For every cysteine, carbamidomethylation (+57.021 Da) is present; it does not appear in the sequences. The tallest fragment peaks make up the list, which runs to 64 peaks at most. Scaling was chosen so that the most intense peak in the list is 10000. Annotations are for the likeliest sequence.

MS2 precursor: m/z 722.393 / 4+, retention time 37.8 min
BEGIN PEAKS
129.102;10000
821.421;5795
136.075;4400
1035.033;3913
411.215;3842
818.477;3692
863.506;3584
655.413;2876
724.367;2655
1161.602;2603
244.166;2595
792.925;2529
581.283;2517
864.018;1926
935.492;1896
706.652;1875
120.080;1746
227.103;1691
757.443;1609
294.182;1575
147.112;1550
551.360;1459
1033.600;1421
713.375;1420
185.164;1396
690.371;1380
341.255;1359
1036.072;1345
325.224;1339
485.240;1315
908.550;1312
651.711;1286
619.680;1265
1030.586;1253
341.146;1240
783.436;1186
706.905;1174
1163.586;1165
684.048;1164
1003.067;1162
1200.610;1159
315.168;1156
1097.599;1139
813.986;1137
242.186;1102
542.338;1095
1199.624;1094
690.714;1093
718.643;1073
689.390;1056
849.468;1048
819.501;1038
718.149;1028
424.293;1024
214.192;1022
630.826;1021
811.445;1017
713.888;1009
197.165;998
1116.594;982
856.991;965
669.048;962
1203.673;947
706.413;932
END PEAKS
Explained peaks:
147.112  y1 +K
294.182  y2 +F
724.367  y6
821.421  y7 +P
411.215  y7++
581.283  y10++ +PEN
630.826  y11++ +V
792.925  y14++ +PVK
856.991  y15++ +K
619.680  y17+++ +GS
1035.033  y19++ +PD
690.371  y19+++
1116.594  y20++ +Y
242.186  b2 +KL
341.255  b3 +V
542.338  b5 +NS
655.413  b6 +L
818.477  b7 +Y
863.506  b16++
689.390  b19+++ +PEN
129.102  y1-H2O
214.192  a2
718.149  parent-NH3++++
227.103  internal-PE
315.168  internal-NSL
325.224  internal-KPV
341.146  internal-PEN
424.293  internal-PVKV
485.240  internal-PDGSK
120.080  immonium F
136.075  immonium Y
Interpretation: KLVNSLYPDGSKPVKVPENPPSM[+15.9949]VFK (0.99)
PTMs: oxidation on M23; Molecular formula: C132H212N32O38S; Cleavages seen: 14 of 25; Protein match: Transgelin (TAGLN, Q01995); Location: 64-89; Species: Homo sapiens; Stretches of unproven order: K1-L2, N4-S5, P8-D9, G10-S11, P13-K15, P17-N19, P21-V24

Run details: The sample comes from Homo sapiens. Fragmented by HCD.